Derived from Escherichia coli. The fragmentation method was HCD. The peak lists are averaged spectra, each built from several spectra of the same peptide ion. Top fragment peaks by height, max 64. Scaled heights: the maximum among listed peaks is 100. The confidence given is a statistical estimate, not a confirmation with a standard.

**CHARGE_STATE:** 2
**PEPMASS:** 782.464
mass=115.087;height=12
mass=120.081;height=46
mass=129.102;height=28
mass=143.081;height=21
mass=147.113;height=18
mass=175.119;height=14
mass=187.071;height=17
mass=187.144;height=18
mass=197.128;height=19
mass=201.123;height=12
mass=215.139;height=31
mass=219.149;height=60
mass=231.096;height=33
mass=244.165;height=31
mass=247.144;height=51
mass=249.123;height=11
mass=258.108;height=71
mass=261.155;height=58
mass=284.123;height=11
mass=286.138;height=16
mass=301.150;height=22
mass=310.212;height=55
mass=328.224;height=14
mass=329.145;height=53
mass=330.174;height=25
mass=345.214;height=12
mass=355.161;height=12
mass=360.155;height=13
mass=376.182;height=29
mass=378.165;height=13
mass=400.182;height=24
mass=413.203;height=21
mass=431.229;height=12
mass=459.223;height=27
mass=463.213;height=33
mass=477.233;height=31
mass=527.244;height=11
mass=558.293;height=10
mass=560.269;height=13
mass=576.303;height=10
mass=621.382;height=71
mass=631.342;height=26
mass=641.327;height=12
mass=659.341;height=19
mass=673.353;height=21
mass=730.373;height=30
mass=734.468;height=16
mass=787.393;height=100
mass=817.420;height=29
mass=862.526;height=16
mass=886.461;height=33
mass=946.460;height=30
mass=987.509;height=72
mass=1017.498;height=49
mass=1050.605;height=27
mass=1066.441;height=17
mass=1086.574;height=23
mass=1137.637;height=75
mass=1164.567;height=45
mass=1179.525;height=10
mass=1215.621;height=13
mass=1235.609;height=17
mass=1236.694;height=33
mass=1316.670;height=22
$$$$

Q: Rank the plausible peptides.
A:
- ITIVSSTQIPHIVR - 99%

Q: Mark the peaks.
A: 175.12 is y1, 187.14 is a2, 197.13 is b2-H2O, 215.14 is b2, 310.21 is b3-H2O, 328.22 is b3, 621.38 is y5, 734.47 is y6, 862.53 is y7, 1050.61 is y9, 1137.64 is y10, 1236.69 is y11

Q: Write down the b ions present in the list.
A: b2 and b3.

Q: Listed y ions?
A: y1, y5, y6, y7, y9, y10 and y11.

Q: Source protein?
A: Putative xanthine dehydrogenase molybdenum-binding subunit XdhA (xdhA, Q46799), residues 199 to 212.